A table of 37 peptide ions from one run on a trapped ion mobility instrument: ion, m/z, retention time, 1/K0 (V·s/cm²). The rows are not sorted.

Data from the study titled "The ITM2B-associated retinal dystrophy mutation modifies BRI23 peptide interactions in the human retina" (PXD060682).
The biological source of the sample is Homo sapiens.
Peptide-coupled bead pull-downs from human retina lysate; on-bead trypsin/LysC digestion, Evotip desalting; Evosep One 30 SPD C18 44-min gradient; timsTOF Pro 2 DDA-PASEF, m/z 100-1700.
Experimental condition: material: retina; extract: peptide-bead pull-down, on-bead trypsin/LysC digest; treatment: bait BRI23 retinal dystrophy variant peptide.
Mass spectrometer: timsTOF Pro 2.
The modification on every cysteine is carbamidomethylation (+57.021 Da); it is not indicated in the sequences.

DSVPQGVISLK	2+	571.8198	25.8	0.900
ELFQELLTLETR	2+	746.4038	42.3	1.042
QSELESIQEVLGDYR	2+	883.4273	41.0	1.102
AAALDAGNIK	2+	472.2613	12.8	0.821
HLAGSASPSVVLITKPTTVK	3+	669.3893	22.4	1.008
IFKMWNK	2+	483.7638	20.8	0.837
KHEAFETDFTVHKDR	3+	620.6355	12.7	0.864
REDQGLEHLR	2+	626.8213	9.5	0.944
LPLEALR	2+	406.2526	28.2	0.755
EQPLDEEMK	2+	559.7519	13.4	0.885
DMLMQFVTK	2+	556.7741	35.4	0.873
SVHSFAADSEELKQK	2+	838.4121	12.9	1.147
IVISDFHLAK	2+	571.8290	28.8	0.945
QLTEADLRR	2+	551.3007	12.1	0.895
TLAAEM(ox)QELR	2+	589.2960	26.7	0.902
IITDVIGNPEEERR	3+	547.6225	21.6	0.827
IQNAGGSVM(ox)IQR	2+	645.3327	11.8	0.923
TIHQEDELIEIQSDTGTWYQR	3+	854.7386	32.9	0.963
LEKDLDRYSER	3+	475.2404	10.4	0.763
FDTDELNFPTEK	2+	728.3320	30.0	1.030
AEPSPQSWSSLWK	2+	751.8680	35.4	1.005
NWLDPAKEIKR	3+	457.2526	21.2	0.760
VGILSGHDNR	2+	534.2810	10.7	0.888
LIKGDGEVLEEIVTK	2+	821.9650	32.0	1.077
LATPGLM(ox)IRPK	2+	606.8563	19.4	0.971
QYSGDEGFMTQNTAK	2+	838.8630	17.1	1.060
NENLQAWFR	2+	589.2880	32.8	0.903
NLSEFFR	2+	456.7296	31.0	0.802
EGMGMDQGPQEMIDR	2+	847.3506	23.8	1.066
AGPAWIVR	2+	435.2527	24.7	0.776
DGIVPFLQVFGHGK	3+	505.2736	42.1	0.800
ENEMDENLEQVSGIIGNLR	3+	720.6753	41.7	0.981
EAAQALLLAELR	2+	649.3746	38.4	0.976
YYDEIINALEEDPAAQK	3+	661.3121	37.0	0.926
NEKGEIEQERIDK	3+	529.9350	8.0	0.782
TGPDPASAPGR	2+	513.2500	7.8	0.790
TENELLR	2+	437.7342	12.8	0.789